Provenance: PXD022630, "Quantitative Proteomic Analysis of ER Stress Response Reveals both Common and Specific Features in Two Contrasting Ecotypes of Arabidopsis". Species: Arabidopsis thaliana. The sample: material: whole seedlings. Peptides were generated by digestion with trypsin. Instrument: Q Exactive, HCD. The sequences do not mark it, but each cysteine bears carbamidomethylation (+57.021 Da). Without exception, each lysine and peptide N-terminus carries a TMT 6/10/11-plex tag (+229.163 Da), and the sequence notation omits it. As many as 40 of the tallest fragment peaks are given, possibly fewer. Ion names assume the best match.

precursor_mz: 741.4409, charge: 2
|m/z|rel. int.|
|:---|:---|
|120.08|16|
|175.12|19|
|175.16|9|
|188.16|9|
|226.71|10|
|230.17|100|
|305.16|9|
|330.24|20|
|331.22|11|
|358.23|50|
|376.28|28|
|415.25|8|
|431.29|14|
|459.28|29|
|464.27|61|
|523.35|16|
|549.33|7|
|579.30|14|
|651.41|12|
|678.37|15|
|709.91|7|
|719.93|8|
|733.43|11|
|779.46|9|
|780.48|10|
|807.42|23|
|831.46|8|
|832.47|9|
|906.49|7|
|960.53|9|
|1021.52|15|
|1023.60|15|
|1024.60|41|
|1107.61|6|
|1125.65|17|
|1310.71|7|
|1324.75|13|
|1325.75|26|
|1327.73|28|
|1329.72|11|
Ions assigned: 376.28: y1 +K, 523.35: y2 +F, 651.41: y3 +Q, 1023.60: y6 +PFQ, 358.23: b1 +Q, 459.28: b2 +T, 831.46: b5 +PFQ, 330.24: a1, 431.29: a2, 120.08: imm F, 230.17: whole tag
Potential peptides:
* QTPFQQFK, 99%
Share of listed intensity explained: 42%
Bonds covered: 5 of 7
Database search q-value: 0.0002
Order not fixed by the main ion series: P3-Q5